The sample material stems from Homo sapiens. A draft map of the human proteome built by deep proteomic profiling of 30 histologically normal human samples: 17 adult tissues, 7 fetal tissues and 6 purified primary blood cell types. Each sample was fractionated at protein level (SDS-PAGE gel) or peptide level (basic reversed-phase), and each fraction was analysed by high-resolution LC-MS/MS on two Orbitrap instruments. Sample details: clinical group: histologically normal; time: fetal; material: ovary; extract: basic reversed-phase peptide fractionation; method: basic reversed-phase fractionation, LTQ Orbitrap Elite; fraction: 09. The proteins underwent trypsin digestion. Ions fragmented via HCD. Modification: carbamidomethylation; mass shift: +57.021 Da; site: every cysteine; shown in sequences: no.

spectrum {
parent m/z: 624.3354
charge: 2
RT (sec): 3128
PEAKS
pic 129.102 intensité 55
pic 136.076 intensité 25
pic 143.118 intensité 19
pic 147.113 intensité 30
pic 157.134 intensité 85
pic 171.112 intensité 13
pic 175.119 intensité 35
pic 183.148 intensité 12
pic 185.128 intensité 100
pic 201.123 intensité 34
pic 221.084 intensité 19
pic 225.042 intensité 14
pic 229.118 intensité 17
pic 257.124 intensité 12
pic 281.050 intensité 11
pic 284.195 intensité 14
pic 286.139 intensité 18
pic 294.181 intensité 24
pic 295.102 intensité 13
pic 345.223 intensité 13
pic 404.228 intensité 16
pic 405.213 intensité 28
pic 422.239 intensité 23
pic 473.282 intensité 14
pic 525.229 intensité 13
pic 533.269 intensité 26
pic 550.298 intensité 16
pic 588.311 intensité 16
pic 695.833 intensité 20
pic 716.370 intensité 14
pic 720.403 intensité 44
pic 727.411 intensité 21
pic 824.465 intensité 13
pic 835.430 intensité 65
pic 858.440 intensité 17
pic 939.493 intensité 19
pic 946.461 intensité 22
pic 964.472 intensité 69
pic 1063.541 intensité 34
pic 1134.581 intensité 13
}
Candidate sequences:
- LAVEDGLQQFK, probability 99%
Modifications: none | Elemental formula: C56H90N14O18 | Intensity explained: 73% | Backbone bonds with an ion: 9 of 10 | Protein match: Meiosis 1 arrest protein (M1AP, Q8TC57) | Neutral mass: 1246.656 Da | Order not fixed by the main ion series: G6-L7
Peak identities: y1-H2O 129.10; int(AV-CO) 143.12; y1 147.11; a2 157.13; int(AV) 171.11; b2 185.13; int(VE-CO) 201.12; int(VE) 229.12; int(QQ) 257.12; b3 284.20; int(DGL) 286.14; y2 294.18; y3-H2O 404.23; y3-NH3 405.21; y3 422.24; y4-NH3 533.27; y4 550.30; y6 720.40; y7 835.43; y8-H2O 946.46; y8 964.47; y9 1063.54; y10 1134.58